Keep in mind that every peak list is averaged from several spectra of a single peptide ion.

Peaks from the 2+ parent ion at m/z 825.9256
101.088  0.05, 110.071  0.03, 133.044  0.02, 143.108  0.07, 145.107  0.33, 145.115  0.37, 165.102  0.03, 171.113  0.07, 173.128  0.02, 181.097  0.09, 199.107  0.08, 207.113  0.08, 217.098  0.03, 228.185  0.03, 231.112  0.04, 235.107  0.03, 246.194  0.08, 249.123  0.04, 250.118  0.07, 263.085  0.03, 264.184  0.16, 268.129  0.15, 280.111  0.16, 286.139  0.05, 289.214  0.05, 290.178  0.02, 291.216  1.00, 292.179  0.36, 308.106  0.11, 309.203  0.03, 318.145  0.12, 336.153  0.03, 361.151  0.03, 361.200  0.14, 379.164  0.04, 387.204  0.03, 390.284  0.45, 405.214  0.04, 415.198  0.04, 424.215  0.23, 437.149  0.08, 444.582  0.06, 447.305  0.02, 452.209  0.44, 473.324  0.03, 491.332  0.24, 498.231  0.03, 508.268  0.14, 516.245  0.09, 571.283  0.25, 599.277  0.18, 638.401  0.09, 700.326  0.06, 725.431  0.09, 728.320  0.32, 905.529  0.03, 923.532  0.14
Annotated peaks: 291.216 (y1), 390.284 (y2), 452.209 (b2), 292.179 (b1), 145.107 (intact tag), 728.320 (b4), 571.283 (a3), 491.332 (y3), 424.215 (a2), 599.277 (b3), 264.184 (a1), 280.111 (internal C[Carbamidomethyl]F-CO), 268.129 (internal PTS-H2O), 923.532 (y7), 318.145 (internal TSF-H2O), 308.106 (internal C[Carbamidomethyl]F), 638.401 (y4), 725.431 (y5), 181.097 (internal PT-H2O), 437.149 (internal C[Carbamidomethyl]FE), 199.107 (internal PT), 207.113 (internal SF-CO), 171.113 (internal PT-CO), 700.326 (a4), 286.139 (internal PTS), 249.123 (internal FT), 231.112 (internal FT-H2O), 905.529 (y7-H2O), 336.153 (internal TSF), 235.107 (internal SF), 217.098 (internal SF-H2O), 473.324 (y3-H2O), 133.044 (imm C(cam))
ID: [iTRAQ4plex]-FC[Carbamidomethyl]FEPTSFTVK[iTRAQ4plex]
ID confidence: 0.99
Chemical formula: C72[13C]6H115N15[15N]2O20S | Bond coverage: 9 of 10

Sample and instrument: Biological source: Arabidopsis thaliana. Ions fragmented via HCD.